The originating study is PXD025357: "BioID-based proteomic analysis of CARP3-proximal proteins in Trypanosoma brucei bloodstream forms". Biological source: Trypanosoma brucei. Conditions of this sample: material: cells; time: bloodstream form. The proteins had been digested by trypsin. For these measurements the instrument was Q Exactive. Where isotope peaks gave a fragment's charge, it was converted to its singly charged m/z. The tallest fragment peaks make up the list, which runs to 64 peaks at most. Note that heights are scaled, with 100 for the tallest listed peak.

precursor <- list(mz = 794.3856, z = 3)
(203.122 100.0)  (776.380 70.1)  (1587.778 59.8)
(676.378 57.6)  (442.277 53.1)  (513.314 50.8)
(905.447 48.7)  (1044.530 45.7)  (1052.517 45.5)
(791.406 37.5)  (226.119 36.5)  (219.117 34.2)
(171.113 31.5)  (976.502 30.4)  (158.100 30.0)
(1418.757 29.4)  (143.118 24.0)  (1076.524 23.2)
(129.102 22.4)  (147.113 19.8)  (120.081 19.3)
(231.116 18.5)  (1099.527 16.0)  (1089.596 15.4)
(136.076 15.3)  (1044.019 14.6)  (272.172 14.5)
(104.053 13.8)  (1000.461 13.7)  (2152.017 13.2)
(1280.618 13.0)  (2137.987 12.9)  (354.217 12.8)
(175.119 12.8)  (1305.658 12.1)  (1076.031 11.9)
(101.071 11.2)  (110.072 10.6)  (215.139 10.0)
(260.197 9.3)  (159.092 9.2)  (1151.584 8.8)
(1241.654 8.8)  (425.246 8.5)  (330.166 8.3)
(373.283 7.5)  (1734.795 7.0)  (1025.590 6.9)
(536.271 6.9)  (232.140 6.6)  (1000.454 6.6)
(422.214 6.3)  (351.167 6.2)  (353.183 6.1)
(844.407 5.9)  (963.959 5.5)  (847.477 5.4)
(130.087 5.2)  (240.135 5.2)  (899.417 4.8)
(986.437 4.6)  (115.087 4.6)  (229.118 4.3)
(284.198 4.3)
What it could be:
  MVPQKPM[+15.9949]C[+71.0371]VEVFNDYAPLGR | 70%
Precursor neutral mass: 2380.135 Da
Peak assignments:
- 101.07: imm Q
- 104.05: imm M
- 120.08: imm F
- 136.08: imm Y
- 143.12: internal LG-CO
- 171.11: internal LG
- 175.12: y1
- 203.12: a2
- 226.12: internal PQ
- 229.12: internal VE
- 231.12: b2
- 232.14: y2
- 425.25: y4-NH3
- 442.28: y4
- 513.31: y5
- 676.38: y6
- 791.41: y7
- 899.42: y15++
- 905.45: y8
- 1044.02: y18-CH4SO++
- 1052.52: y9
- 1076.03: y18++
- 1076.52: y18++ 13C
- 1151.58: y10
- 1280.62: y11